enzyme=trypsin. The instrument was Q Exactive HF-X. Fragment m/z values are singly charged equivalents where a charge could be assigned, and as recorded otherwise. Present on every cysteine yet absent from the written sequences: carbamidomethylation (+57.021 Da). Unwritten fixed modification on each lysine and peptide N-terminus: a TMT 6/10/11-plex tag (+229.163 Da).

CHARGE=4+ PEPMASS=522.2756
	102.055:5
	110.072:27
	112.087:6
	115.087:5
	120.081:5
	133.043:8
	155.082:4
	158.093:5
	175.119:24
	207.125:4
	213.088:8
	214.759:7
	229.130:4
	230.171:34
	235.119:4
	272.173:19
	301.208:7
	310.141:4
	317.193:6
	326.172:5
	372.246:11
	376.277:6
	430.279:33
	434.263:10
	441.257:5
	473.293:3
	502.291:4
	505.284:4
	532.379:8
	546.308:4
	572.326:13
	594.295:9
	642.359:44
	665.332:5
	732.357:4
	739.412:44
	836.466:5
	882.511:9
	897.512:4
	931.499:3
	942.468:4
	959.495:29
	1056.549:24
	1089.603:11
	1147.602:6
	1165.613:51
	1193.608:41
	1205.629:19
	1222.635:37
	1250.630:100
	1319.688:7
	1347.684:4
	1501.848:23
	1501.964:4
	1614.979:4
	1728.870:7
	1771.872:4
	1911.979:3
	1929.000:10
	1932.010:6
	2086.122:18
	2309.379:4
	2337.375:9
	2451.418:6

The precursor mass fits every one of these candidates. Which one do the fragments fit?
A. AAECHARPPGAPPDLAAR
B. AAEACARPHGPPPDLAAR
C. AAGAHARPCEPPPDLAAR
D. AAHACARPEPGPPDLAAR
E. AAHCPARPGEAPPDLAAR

B (AAEACARPHGPPPDLAAR).

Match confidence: 99%
Fragment matches:
mz,ion
102.06,imm E
110.07,imm H
112.09,imm R-NH3
133.04,imm C(cam)
155.08,int(GP)
158.09,y1-NH3
175.12,y1
207.13,int(PH-CO)
213.09,int(PD)
229.13,y2-NH3
230.17,intact tag
235.12,int(PH)
301.21,b1
310.14,int(PPD)
317.19,y3
326.17,int(PDL)
372.25,b2
430.28,y4
473.29,a3
572.33,b4
642.36,y6
732.36,b5
739.41,y7
836.47,y8
931.50,a7
942.47,b7-NH3
959.50,b7
1056.55,b8
1165.61,a9
1193.61,b9
1222.64,a10
1250.63,b10
1319.69,a11
1347.68,b11
1911.98,b17